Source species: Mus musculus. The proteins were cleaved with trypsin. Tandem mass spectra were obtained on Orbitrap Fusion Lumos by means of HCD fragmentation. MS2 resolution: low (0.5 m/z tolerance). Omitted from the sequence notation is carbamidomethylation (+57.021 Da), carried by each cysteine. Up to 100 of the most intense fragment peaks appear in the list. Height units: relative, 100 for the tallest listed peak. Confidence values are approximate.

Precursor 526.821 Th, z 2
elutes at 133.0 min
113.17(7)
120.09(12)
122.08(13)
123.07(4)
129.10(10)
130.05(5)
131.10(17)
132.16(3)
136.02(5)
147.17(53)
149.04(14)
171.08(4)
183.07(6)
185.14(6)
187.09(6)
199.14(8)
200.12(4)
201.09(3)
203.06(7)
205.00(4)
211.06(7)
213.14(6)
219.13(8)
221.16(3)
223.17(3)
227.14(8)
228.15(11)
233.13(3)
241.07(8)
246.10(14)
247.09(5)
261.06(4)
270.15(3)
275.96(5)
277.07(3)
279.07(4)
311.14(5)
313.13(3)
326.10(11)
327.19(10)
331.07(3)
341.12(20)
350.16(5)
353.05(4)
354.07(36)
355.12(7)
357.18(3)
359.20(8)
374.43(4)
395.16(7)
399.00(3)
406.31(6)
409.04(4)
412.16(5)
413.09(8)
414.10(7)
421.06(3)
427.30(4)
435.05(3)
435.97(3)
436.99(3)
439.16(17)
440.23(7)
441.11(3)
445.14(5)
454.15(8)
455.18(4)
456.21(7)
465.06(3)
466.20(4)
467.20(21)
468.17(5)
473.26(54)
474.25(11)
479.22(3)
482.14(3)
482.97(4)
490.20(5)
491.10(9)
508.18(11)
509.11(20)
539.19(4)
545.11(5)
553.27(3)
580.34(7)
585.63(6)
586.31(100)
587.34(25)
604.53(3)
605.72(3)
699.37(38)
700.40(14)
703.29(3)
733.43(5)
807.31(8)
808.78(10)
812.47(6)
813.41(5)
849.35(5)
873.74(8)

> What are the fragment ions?
147.17 (y1) | 246.10 (y2) | 359.20 (y3) | 473.26 (y4) | 586.31 (y5) | 699.37 (y6) | 812.47 (y7) | 241.07 (b2) | 354.07 (b3) | 467.20 (b4) | 580.34 (b5) | 807.31 (b7) | 129.10 (y1-H2O) | 228.15 (y2-H2O) | 456.21 (y4-NH3) | 326.10 (a3) | 439.16 (a4) | 355.12 (b3 isotope) | 468.17 (b4 isotope) | 474.25 (y4 isotope) | 587.34 (y5 isotope) | 700.40 (y6 isotope)

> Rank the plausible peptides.
[Gln->pyro-Glu]-QELLINLVK
Conf.: 0.99

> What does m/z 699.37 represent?
The peak at m/z 699.37 is assigned to y6, which represents the last 6 residues (LINLVK), charge 1+.

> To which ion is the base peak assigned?
m/z 586.31 is due to y5, that is, the last 5 residues (INLVK), charge 1+.

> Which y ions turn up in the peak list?
y1, y2, y3, y4, y5, y6 and y7.